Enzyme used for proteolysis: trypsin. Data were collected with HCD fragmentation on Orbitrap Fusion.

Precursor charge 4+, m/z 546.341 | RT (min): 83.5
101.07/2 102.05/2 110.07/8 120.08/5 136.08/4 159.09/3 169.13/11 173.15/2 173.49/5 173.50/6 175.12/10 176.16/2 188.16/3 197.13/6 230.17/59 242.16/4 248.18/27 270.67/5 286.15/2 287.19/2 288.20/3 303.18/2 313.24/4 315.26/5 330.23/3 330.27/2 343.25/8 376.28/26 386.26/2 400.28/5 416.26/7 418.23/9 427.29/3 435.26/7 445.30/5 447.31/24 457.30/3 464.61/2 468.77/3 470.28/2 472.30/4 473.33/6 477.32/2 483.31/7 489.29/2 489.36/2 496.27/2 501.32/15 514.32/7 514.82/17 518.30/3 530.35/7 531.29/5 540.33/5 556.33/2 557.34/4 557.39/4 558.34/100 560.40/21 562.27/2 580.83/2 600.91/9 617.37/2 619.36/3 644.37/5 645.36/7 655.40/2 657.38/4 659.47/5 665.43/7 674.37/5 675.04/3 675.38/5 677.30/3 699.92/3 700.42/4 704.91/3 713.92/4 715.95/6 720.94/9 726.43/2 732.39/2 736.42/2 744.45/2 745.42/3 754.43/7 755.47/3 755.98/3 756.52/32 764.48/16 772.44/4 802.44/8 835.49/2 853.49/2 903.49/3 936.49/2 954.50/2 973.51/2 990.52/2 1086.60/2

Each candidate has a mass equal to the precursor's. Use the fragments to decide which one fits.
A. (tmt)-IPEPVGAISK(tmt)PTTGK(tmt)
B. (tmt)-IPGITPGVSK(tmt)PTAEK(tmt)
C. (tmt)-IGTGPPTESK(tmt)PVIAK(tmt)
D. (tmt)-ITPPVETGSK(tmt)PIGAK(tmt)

C
The counts of b and y ions that match are 2 for A, 2 for B, 18 for C and 3 for D.

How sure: confident, 99%
Peak assignments:
376.28	y1
447.31	y2
560.40	y3
659.47	y4
330.23	y4^2
756.52	y5
557.39	y6^2
600.91	y7^2
665.43	y8^2
715.95	y9^2
764.48	y10^2
343.25	b1
400.28	b2
501.32	b3
558.34	b4
655.40	b5
853.49	b7
713.92	b10^2
755.47	y10-H2O^2
483.31	b3-H2O
540.33	b4-H2O
835.49	b7-H2O
704.91	b10-H2O^2
315.26	a1
473.33	a3
530.35	a4
169.13	internal PV-CO
197.13	internal PV
427.29	internal SK(tmt)-H2O
445.30	internal SK(tmt)
772.44	internal PTESK(tmt)
102.05	Imm-E
230.17	whole tag
755.98	y10-H2O^2 iso1
Looks chimeric with: (tmt)-GMQVSTGTLDIQR/3 at m/z 545.63, with y1 175.12, y2 303.18, y3 416.26, b2 418.23, y4 531.29, y5 644.37, b4 645.36, b5 732.39, y6 745.42, y7 802.44, y8 903.49, y9 990.52